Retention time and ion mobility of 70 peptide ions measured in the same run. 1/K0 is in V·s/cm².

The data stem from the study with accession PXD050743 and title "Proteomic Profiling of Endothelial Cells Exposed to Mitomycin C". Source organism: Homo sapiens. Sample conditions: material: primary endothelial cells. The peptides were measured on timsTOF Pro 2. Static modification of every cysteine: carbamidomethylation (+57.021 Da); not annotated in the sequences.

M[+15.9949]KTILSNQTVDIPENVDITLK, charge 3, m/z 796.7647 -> 1/K0 0.954, RT 46.1 min
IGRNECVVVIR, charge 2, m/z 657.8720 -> 1/K0 0.990, RT 18.2 min
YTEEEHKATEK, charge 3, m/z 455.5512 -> 1/K0 0.745, RT 5.2 min
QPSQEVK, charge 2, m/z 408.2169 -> 1/K0 0.737, RT 22.7 min
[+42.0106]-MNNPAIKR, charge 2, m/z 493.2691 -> 1/K0 0.854, RT 13.1 min
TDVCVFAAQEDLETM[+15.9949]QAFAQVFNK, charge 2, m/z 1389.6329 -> 1/K0 1.389, RT 58.6 min
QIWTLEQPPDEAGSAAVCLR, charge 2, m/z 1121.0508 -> 1/K0 1.229, RT 46.1 min
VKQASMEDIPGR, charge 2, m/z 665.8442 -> 1/K0 0.965, RT 13.0 min
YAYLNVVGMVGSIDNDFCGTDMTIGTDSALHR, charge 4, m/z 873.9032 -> 1/K0 1.110, RT 60.7 min
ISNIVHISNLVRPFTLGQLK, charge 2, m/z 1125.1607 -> 1/K0 1.352, RT 52.8 min
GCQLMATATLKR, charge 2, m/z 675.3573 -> 1/K0 1.013, RT 19.0 min
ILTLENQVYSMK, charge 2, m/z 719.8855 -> 1/K0 1.023, RT 37.1 min
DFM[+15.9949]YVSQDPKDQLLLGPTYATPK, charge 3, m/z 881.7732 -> 1/K0 1.116, RT 44.8 min
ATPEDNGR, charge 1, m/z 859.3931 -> 1/K0 1.072, RT 8.0 min
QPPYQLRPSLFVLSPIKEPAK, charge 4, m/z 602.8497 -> 1/K0 0.933, RT 49.6 min
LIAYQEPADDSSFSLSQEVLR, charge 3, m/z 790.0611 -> 1/K0 1.054, RT 49.4 min
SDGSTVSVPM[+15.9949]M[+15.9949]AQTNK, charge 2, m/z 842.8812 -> 1/K0 1.051, RT 12.1 min
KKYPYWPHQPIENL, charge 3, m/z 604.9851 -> 1/K0 0.823, RT 30.3 min
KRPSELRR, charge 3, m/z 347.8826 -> 1/K0 0.677, RT 2.6 min
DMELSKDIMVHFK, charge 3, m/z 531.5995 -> 1/K0 0.815, RT 40.0 min
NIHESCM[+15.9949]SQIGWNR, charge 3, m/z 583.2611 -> 1/K0 0.844, RT 15.2 min
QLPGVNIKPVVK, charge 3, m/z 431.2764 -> 1/K0 0.818, RT 28.4 min
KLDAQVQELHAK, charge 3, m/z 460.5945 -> 1/K0 0.794, RT 12.0 min
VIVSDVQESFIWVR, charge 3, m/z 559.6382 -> 1/K0 0.853, RT 53.6 min
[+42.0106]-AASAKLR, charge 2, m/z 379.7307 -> 1/K0 0.744, RT 9.2 min
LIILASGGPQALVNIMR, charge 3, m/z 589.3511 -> 1/K0 0.802, RT 60.1 min
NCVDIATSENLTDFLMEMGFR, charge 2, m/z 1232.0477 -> 1/K0 1.298, RT 63.2 min
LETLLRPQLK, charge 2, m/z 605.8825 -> 1/K0 0.955, RT 27.2 min
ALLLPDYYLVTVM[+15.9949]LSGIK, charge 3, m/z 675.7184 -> 1/K0 0.949, RT 62.3 min
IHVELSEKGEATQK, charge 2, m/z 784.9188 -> 1/K0 1.129, RT 11.8 min
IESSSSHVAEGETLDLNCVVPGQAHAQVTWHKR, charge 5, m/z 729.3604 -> 1/K0 0.965, RT 31.2 min
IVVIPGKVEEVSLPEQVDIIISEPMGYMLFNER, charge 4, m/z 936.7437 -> 1/K0 1.152, RT 62.9 min
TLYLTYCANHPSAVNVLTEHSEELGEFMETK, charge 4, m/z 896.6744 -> 1/K0 1.104, RT 53.2 min
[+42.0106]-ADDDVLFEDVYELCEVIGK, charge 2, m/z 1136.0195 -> 1/K0 1.340, RT 64.1 min
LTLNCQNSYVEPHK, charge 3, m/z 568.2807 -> 1/K0 0.869, RT 18.5 min
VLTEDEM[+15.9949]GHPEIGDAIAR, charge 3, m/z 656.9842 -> 1/K0 0.913, RT 23.6 min
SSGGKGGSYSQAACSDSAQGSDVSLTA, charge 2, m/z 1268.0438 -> 1/K0 1.264, RT 17.9 min
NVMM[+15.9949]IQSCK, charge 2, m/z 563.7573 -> 1/K0 0.878, RT 13.6 min
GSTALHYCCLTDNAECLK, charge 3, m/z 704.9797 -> 1/K0 0.951, RT 26.0 min
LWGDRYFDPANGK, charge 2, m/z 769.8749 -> 1/K0 1.037, RT 31.3 min
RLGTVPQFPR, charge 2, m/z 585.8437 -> 1/K0 0.924, RT 23.3 min
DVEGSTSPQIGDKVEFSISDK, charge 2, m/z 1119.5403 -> 1/K0 1.229, RT 33.2 min
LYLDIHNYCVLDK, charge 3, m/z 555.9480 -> 1/K0 0.806, RT 41.4 min
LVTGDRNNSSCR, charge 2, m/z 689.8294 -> 1/K0 0.988, RT 6.0 min
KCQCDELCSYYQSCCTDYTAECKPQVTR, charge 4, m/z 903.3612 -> 1/K0 1.023, RT 28.7 min
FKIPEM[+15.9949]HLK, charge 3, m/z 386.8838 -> 1/K0 0.729, RT 16.6 min
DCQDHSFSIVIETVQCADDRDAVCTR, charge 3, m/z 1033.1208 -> 1/K0 1.170, RT 45.2 min
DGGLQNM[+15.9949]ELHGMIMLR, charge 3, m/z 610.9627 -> 1/K0 0.844, RT 39.6 min
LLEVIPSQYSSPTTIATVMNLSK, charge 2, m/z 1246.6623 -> 1/K0 1.336, RT 59.4 min
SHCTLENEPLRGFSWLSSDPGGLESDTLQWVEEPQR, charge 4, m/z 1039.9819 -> 1/K0 0.975, RT 58.6 min
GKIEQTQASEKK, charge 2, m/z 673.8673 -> 1/K0 0.988, RT 5.2 min
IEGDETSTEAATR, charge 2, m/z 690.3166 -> 1/K0 0.962, RT 8.1 min
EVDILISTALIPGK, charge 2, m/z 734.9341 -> 1/K0 1.085, RT 55.3 min
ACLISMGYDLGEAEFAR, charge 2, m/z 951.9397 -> 1/K0 1.141, RT 52.9 min
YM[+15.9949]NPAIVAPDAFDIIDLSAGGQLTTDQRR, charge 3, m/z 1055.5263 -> 1/K0 1.248, RT 59.2 min
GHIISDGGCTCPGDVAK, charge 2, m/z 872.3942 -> 1/K0 1.074, RT 12.9 min
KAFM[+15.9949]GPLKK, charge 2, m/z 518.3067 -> 1/K0 0.858, RT 7.8 min
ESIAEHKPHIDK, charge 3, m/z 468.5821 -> 1/K0 0.781, RT 7.8 min
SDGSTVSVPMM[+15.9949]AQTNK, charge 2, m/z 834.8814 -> 1/K0 1.048, RT 17.7 min
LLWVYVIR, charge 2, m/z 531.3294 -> 1/K0 0.888, RT 55.1 min
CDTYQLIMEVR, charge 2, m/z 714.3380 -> 1/K0 0.991, RT 41.7 min
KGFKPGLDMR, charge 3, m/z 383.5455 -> 1/K0 0.737, RT 14.5 min
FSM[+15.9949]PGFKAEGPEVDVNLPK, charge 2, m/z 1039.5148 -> 1/K0 1.188, RT 36.8 min
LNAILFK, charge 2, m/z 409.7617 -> 1/K0 0.754, RT 33.8 min
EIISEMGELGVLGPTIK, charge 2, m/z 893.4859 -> 1/K0 1.202, RT 54.7 min
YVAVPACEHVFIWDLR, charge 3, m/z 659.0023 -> 1/K0 0.867, RT 52.9 min
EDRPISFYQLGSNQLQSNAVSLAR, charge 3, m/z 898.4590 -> 1/K0 1.010, RT 46.1 min
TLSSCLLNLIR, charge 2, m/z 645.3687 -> 1/K0 0.990, RT 55.8 min
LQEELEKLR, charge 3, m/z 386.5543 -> 1/K0 0.757, RT 17.3 min
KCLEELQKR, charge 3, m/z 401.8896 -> 1/K0 0.733, RT 7.5 min